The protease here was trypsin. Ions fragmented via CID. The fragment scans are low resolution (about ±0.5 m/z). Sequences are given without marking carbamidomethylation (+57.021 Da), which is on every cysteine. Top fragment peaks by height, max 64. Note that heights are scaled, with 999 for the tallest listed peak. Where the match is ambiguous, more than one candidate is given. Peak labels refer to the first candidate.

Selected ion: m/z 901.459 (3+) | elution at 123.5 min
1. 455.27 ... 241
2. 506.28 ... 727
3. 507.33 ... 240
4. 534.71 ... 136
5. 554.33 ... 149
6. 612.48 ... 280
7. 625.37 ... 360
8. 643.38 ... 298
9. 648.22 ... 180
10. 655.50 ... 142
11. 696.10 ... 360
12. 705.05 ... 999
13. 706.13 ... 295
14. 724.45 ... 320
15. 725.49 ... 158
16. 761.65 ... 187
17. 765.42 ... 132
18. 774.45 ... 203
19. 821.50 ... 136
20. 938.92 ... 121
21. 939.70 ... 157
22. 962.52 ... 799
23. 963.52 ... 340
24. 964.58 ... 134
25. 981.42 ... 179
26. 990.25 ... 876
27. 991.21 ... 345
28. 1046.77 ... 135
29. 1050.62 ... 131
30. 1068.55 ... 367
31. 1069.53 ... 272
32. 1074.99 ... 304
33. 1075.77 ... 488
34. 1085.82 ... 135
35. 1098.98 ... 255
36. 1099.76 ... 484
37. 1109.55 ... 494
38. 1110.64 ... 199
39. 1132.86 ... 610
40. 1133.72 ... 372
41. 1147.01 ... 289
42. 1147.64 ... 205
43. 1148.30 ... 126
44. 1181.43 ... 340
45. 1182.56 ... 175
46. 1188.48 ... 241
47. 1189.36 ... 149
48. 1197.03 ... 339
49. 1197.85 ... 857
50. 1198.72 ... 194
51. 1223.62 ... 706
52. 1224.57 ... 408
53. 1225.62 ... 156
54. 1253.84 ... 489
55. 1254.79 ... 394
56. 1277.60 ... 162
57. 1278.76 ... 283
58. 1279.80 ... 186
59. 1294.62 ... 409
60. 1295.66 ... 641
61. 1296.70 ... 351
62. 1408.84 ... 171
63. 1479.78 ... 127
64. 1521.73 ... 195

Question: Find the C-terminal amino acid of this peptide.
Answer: That is lysine (K).

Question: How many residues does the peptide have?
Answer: A total of 24 residues.

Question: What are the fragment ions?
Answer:
- y4, 506.28
- y5, 643.38
- y6, 774.45
- y8, 962.52
- y9, 1109.55
- y10, 1223.62
- y10²⁺, 612.48
- y11, 1294.62
- y13, 1521.73
- y13²⁺, 761.65
- y17²⁺, 990.25
- y18²⁺, 1046.77
- y19²⁺, 1074.99
- y20²⁺, 1132.86
- y22²⁺, 1253.84
- b5, 554.33
- b7, 724.45
- b10, 1068.55
- b12, 1295.66
- b13, 1408.84
- b13²⁺, 705.05
- b14, 1479.78
- b20²⁺, 1098.98
- b21²⁺, 1147.64
- b23²⁺, 1278.76
- y5-H2O, 625.37
- b12²⁺ or y11²⁺, 648.22
- y21²⁺ or b22²⁺, 1197.03
- y11-NH3 or b12-H2O, 1277.60
- y4 isotope, 507.33
- b7 isotope, 725.49
- y8 isotope, 963.52
- b10 isotope, 1069.53
- y9 isotope, 1110.64
- y10 isotope, 1224.57
- b12 isotope, 1296.70

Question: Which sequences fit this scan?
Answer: VPLEDGISQEINLANFSTMHPVYK, 99%

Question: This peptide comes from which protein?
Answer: Uncharacterized protein (Bd2726, Q6MJP4, Bdellovibrio bacteriovorus), residues 128 to 151.

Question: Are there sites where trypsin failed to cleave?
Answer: No missed sites.